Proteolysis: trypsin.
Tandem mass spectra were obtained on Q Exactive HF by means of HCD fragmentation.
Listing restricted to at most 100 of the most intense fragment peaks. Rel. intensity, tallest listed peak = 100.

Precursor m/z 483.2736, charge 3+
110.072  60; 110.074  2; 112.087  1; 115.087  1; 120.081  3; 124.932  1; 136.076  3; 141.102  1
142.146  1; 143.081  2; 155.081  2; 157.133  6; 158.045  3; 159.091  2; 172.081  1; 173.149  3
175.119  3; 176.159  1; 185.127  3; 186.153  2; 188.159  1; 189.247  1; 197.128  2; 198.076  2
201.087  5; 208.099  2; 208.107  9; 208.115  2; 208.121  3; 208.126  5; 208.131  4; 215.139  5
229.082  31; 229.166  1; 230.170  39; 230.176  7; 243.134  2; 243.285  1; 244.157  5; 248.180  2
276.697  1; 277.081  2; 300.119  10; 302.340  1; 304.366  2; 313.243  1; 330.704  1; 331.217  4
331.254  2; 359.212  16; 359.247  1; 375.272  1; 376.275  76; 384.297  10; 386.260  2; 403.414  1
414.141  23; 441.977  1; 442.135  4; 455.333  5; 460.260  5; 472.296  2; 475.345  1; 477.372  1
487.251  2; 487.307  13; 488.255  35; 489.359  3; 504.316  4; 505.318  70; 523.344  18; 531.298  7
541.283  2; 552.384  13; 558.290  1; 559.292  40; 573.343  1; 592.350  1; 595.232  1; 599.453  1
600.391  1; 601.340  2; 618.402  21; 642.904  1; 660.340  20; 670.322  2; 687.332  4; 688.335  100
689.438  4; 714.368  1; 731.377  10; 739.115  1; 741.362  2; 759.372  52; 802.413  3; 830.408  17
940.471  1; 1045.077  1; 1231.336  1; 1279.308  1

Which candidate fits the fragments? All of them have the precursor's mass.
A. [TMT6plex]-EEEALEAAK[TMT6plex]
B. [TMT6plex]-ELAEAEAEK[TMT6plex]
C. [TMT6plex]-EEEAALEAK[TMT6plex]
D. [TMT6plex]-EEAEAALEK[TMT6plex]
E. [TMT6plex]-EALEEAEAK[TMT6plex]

Answer: D

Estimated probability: 99%
Marked peaks: 376.275 [y1]; 505.318 [y2]; 618.402 [y3]; 689.438 [y4]; 359.212 [b1]; 488.255 [b2]; 559.292 [b3]; 688.335 [b4]; 759.372 [b5]; 830.408 [b6]; 359.247 [y1-NH3]; 487.307 [y2-H2O]; 244.157 [y2-H2O²⁺]; 600.391 [y3-H2O]; 541.283 [b3-H2O]; 670.322 [b4-H2O]; 741.362 [b5-H2O]; 331.217 [a1]; 460.260 [a2]; 531.298 [a3]; 660.340 [a4]; 731.377 [a5]; 802.413 [a6]; 115.087 [int. AA-CO]; 143.081 [int. AA]; 157.133 [int. AL-CO]; 185.127 [int. AL]; 201.087 [int. EA]; 215.139 [int. LE-CO]; 243.134 [int. LE]; 230.170 [whole tag]